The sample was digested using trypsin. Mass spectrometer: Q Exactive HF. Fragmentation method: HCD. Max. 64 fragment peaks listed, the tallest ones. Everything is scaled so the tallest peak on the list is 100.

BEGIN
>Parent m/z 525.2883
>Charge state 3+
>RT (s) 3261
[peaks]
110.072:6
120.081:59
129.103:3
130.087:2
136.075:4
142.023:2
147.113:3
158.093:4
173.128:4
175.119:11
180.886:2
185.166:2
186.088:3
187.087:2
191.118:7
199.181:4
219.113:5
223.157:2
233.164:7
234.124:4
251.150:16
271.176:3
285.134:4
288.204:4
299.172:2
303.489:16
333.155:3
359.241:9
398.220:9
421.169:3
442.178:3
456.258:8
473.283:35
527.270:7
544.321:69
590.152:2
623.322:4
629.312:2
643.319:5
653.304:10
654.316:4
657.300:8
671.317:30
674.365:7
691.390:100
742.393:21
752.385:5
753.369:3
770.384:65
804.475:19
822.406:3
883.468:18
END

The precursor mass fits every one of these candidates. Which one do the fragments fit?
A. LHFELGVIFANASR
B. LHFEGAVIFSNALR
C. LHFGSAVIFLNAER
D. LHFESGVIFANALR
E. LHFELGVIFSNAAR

D fits best.

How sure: very strong
Fragment assignments: [(175.119, "y1"), (288.204, "y2"), (359.241, "y3"), (473.283, "y4"), (544.321, "y5"), (691.390, "y6"), (804.475, "y7"), (251.150, "b2"), (398.220, "b3"), (671.317, "b6"), (770.384, "b7"), (883.468, "b8"), (158.093, "y1-NH3"), (271.176, "y2-NH3"), (456.258, "y4-NH3"), (674.365, "y6-NH3"), (653.304, "b6-H2O"), (223.157, "a2"), (643.319, "a6"), (742.393, "a7"), (186.088, "internal-AN"), (191.118, "internal-FA-CO"), (219.113, "internal-FA"), (285.134, "internal-HF"), (299.172, "internal-NAL"), (333.155, "internal-FAN"), (110.072, "H immonium"), (120.081, "F immonium")]